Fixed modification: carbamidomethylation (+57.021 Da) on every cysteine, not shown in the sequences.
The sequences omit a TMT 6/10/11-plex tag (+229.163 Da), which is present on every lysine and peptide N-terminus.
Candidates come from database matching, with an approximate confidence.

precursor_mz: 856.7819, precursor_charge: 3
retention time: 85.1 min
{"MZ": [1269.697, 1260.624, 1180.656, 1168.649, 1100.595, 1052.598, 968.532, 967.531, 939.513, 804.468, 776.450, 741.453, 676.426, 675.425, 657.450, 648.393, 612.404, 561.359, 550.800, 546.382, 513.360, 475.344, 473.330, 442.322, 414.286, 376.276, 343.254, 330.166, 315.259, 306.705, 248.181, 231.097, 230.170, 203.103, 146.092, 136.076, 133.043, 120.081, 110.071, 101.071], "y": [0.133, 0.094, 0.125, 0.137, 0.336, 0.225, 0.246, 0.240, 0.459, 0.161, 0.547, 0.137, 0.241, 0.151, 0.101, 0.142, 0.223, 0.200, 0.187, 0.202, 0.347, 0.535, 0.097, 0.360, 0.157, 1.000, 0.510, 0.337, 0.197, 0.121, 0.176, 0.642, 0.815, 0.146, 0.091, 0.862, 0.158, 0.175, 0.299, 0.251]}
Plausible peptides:
* IAFSQYLQQCPFDEHVK | 99%
Modified residues: only the fixed ones
Precursor error: -0.4 ppm
Backbone bonds with an ion: 12 of 16
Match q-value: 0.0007
Protein: Albumin (ALB, P02769)
Location: 49-65
Measured neutral mass: 2567.324 Da
Termini: one end was not made by the enzyme
Order not fixed by the main ion series: A2-F3, P11-E14
Labelled peaks: 376.276 y1, 475.344 y2, 612.404 y3, 306.705 y3^2, 1100.595 y7, 550.800 y7^2, 1260.624 y8, 343.254 b1, 561.359 b3, 648.393 b4, 776.450 b5, 939.513 b6, 1052.598 b7, 1180.656 b8, 315.259 a1, 101.071 imm Q, 110.071 imm H, 120.081 imm F, 133.043 imm C(cam), 136.076 imm Y, 230.170 whole tag

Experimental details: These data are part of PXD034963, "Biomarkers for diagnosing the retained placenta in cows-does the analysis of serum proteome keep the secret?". Sample from Bos taurus. Sample details: material: serum; time: 12-24 h after calving; mixed groups: retained placenta and physiologic puerperium samples plus pooled internal standard. Cleaved with trypsin. The instrument in this experiment was Q Exactive.